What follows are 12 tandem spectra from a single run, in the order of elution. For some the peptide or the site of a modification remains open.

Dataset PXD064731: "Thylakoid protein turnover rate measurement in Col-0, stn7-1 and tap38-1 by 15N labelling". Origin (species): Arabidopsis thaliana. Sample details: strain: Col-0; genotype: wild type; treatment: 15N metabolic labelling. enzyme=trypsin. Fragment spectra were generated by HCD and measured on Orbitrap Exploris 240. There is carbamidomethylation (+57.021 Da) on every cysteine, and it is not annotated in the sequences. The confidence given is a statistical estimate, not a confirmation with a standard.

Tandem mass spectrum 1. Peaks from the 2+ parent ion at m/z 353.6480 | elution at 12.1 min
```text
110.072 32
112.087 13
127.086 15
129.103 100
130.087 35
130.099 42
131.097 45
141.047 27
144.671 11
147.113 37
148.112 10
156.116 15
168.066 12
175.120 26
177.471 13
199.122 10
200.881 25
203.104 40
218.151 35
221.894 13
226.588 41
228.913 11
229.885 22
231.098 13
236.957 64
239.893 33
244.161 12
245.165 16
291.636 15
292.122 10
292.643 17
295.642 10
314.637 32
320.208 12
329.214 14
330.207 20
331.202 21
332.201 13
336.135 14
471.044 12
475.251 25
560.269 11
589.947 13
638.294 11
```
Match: no peptide assigned

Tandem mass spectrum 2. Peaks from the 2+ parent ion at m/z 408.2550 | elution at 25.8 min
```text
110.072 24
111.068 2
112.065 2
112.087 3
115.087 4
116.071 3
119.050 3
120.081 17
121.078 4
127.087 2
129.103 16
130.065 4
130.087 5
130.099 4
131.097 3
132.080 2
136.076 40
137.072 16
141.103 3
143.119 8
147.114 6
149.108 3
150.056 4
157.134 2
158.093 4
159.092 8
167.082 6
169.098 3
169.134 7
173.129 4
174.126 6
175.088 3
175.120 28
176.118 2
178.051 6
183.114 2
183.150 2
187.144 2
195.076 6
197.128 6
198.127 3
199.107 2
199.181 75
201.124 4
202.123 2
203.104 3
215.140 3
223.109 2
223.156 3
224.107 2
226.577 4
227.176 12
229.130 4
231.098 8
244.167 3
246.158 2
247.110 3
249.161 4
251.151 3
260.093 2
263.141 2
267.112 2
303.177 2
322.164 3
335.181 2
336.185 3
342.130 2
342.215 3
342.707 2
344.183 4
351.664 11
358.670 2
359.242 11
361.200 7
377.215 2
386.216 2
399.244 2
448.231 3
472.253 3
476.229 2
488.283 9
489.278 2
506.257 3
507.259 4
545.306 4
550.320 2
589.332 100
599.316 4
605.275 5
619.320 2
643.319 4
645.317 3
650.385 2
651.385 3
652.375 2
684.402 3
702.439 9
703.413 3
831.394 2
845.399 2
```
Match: LITEIAR
Conf.: more likely than not, 80%
Peak assignments:
112.087  immonium R-NH3
158.093  y1-NH3
175.120  y1
199.181  a2
227.176  b2
229.130  y2-NH3
246.158  y2
342.215  y3-NH3
342.707  y6-H2O²⁺
344.183  int(ITE)
359.242  y3
488.283  y4
589.332  y5
684.402  y6-H2O

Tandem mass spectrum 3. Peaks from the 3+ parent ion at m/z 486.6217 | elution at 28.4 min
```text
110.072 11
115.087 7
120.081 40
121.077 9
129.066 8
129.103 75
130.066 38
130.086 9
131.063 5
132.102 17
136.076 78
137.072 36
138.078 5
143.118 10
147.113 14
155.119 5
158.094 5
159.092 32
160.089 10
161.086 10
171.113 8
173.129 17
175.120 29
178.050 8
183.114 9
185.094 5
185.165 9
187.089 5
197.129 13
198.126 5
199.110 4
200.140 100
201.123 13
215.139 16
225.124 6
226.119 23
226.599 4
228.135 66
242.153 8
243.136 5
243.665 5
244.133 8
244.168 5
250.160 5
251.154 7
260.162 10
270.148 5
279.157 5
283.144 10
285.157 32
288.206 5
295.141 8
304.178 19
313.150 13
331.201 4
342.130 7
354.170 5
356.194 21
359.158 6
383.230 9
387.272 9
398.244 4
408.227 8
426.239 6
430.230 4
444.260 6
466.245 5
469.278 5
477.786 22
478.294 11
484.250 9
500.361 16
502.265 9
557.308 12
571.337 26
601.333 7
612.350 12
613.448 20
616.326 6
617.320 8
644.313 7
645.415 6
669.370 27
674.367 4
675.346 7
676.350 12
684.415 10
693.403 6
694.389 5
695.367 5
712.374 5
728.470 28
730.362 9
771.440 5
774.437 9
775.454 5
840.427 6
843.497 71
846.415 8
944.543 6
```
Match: RFPIGLEEQIKK
Conf.: about even, 60%
Peak assignments:
120.081  immonium F
129.103  y1-H2O
130.086  y1-NH3
147.113  y1
304.178  b2
444.260  y7²⁺
571.337  b5
684.415  b6
774.437  y6
944.543  y8
Apparently also in the isolation window: KDDLLVIR, 2+, precursor 486.30. Ions: y1 175.120, b3 359.158, y3 387.272, y6 728.470, y7 843.497

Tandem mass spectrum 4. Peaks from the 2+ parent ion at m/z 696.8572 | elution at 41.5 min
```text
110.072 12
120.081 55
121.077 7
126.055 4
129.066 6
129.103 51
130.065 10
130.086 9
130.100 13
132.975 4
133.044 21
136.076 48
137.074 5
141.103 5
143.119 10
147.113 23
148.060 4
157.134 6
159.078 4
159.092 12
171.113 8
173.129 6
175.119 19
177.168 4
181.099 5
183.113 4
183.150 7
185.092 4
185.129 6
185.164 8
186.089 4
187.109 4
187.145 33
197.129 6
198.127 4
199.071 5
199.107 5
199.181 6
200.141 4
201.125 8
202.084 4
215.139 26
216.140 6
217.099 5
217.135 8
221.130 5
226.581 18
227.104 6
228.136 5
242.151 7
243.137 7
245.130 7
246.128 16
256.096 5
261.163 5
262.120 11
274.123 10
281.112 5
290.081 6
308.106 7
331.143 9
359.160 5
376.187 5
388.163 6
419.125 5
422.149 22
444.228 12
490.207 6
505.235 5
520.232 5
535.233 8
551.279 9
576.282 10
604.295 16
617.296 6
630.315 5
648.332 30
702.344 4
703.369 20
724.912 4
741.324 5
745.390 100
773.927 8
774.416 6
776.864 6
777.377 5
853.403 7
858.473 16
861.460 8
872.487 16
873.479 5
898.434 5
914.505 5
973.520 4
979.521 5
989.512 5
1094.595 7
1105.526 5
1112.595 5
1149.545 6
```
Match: FNCLIPPPSGYK
Conf.: highly likely, 90%
Mods: only the fixed ones
Species: Arabidopsis thaliana
Order taken from the database: F1-N2, P8-Y11
Peak assignments:
120.081  immonium F
129.103  y1-H2O
130.086  y1-NH3
133.044  immonium C(cam)
136.076  immonium Y
147.113  y1
262.120  b2
388.163  int(NCL)
422.149  b3
535.233  b4
551.279  y5
630.315  b5-H2O
648.332  y6
745.390  y7
858.473  y8

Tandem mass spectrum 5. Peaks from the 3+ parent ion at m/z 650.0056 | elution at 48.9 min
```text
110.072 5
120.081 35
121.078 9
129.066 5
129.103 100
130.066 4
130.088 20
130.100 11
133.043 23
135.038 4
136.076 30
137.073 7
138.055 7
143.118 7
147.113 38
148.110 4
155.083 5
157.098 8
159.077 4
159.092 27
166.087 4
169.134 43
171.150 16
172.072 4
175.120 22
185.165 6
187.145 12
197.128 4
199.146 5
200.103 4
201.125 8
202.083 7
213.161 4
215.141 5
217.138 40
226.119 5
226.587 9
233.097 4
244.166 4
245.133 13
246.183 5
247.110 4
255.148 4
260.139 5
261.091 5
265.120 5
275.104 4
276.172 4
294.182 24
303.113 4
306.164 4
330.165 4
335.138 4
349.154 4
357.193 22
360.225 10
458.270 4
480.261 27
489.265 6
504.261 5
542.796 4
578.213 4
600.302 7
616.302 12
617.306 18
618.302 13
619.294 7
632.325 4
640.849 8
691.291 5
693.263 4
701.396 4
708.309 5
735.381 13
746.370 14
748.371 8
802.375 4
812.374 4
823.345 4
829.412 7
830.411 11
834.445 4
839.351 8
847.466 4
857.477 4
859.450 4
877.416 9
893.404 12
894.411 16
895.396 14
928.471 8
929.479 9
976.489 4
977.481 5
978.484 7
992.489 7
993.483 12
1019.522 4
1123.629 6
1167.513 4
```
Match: unknown

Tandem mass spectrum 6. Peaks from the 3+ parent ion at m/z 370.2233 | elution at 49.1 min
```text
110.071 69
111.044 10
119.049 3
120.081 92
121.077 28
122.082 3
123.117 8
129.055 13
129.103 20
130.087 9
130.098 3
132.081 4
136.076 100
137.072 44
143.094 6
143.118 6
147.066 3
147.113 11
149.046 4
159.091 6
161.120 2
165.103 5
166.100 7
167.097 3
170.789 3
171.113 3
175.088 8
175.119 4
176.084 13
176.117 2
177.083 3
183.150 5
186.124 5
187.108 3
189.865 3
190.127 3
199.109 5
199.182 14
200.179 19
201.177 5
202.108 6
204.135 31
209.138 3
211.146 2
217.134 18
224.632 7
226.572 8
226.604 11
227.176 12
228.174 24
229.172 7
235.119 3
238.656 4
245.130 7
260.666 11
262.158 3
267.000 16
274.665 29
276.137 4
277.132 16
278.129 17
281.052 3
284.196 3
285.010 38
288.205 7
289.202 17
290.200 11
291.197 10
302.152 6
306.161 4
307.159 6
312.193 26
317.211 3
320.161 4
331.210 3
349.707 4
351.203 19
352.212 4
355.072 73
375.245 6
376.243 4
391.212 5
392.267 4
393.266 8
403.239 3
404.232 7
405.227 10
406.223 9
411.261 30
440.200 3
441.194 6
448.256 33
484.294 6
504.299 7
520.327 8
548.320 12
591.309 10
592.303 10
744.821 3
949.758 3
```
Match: not identified

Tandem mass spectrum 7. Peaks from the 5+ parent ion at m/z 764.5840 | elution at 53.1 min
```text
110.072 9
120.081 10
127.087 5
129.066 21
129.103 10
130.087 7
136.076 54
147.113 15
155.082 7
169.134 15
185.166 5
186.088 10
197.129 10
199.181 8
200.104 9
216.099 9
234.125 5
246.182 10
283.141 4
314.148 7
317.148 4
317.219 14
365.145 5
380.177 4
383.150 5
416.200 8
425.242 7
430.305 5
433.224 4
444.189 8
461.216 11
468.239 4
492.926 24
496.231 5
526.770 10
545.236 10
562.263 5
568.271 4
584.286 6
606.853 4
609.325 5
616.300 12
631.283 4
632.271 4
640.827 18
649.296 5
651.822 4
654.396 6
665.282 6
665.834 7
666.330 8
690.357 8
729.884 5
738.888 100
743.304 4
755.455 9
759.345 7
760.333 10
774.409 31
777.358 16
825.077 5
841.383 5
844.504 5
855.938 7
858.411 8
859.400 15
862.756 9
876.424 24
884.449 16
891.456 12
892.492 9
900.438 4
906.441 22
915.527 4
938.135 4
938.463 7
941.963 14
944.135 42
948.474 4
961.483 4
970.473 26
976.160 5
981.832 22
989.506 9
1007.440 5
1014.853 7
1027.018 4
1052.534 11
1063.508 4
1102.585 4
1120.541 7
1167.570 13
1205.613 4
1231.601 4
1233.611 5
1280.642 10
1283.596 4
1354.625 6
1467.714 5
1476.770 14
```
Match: no peptide assigned

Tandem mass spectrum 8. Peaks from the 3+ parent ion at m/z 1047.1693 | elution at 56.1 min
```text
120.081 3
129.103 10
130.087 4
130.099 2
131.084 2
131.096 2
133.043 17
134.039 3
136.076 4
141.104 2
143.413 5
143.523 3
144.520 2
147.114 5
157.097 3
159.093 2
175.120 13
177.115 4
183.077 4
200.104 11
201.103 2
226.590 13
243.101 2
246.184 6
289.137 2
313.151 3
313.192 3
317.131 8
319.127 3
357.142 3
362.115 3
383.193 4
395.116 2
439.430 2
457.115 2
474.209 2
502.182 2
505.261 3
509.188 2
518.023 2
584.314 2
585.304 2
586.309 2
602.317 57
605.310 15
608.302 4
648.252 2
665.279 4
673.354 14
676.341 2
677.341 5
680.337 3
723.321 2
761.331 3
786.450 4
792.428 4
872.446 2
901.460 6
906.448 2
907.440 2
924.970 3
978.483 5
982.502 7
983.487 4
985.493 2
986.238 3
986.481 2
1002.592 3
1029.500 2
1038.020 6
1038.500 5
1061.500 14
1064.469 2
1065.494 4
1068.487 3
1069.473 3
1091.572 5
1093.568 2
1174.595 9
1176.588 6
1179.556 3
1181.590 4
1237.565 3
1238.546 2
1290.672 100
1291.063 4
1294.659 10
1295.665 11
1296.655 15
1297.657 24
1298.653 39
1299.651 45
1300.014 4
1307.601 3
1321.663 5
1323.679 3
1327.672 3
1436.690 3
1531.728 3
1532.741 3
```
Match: none found

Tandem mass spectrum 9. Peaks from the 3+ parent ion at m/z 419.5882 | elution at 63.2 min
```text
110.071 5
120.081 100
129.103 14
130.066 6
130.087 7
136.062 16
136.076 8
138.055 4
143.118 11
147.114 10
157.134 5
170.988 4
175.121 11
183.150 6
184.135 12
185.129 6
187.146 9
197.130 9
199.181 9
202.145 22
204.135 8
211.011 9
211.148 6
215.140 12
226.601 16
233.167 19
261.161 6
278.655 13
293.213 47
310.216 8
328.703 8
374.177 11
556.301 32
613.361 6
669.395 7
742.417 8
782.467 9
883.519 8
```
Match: FLLTLIPHFR
Conf.: highly likely, 90%
Mods: none
Order taken from the database: F1-L2, P7-F9
Peak assignments:
110.071  immonium H
120.081  immonium F
175.121  y1
187.146  int(LT-CO)
197.130  int(LT-H2O)
215.140  int(LT)
233.167  a2
261.161  b2
278.655  y4²⁺
556.301  y4
782.467  y6
883.519  y7

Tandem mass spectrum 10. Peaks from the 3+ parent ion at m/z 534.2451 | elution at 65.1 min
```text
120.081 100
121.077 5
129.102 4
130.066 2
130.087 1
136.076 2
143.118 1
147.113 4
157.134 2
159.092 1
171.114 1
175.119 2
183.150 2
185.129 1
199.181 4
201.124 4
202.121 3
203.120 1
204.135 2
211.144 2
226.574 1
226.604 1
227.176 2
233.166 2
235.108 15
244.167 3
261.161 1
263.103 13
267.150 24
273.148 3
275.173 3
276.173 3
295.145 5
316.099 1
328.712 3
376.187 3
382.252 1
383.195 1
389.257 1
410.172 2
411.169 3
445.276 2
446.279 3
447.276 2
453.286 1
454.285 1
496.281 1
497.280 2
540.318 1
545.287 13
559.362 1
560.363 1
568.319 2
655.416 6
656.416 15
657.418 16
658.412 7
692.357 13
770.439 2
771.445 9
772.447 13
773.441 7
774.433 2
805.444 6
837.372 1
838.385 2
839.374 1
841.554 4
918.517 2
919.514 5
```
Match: unassigned
Some peaks fit a peptide that may have been co-isolated: FFDPLGLAGK, 2+, precursor 532.79. Ions: y1 147.113, y2 204.135, y3 275.173, b2 295.145, b3 410.172, y5 445.276, y7 655.416, y8 770.439

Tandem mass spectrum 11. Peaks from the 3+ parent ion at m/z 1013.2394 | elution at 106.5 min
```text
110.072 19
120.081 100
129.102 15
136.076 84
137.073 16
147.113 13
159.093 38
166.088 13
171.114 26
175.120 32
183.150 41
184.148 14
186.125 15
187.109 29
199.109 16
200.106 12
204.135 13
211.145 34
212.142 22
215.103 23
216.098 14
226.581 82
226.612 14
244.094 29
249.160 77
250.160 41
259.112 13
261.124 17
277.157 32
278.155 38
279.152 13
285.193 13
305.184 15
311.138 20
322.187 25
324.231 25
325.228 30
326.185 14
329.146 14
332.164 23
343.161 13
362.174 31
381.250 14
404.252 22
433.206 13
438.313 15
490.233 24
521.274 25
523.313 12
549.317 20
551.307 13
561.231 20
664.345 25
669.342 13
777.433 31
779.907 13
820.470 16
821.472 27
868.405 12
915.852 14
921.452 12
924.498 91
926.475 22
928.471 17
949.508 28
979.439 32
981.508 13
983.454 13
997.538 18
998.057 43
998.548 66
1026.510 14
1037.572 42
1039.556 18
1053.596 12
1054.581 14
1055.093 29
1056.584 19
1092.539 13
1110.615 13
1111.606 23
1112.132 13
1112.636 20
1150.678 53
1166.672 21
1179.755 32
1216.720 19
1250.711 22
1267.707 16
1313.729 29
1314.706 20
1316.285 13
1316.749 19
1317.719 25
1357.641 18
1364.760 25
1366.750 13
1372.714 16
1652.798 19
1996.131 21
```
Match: unknown

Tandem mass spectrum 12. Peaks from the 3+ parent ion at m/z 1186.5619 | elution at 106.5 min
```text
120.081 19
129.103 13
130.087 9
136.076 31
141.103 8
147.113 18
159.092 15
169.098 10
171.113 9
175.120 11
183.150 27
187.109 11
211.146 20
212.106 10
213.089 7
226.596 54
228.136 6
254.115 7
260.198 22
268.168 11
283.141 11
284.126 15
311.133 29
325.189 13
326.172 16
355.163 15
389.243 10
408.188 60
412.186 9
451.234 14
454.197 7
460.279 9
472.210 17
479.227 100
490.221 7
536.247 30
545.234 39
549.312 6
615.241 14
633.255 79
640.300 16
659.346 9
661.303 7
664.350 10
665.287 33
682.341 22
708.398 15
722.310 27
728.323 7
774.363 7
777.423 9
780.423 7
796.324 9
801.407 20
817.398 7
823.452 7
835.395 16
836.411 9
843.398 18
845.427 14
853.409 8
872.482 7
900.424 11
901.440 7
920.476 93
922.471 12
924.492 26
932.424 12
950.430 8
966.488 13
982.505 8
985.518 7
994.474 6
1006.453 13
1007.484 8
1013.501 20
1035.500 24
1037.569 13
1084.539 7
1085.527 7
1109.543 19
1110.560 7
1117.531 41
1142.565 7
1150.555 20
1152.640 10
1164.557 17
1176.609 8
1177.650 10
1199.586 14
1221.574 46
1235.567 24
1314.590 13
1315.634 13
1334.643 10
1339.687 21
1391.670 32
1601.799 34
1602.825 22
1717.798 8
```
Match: no peptide assigned